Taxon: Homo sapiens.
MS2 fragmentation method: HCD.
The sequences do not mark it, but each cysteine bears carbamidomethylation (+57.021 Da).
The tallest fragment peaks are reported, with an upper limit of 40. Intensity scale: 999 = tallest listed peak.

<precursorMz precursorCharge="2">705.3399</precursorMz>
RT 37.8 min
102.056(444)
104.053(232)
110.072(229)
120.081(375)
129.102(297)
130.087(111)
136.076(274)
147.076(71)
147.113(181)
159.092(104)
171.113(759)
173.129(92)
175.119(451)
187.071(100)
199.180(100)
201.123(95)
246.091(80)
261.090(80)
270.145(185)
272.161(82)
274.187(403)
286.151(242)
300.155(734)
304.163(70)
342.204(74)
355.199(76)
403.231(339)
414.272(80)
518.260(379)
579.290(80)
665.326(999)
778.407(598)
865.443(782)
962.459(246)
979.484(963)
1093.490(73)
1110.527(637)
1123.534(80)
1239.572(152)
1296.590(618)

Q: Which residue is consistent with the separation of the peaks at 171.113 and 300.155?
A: Taking the difference yields 129.042, in agreement with glutamate (E), residue mass 129.043.

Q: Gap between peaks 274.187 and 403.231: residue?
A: The gap is 129.044, which matches glutamate (E), residue mass 129.043.

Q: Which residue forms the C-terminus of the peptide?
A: It is arginine (R).

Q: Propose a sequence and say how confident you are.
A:
  IGEMNSLFDEVR [99%]

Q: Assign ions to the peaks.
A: y(1) (175.12) | y(2) (274.19) | y(3) (403.23) | y(4) (518.26) | y(5) (665.33) | y(6) (778.41) | y(7) (865.44) | y(8) (979.48) | y(9) (1110.53) | y(10) (1239.57) | y(11) (1296.59) | b(2) (171.11) | b(3) (300.16) | y(8)-NH3 (962.46) | y(9)-NH3 (1093.49) | a(3) (272.16) | SL-CO internal (173.13) | GE internal (187.07) | SL internal (201.12) | MN internal (246.09) | EM internal (261.09) | immonium E (102.06) | immonium M (104.05) | immonium F (120.08)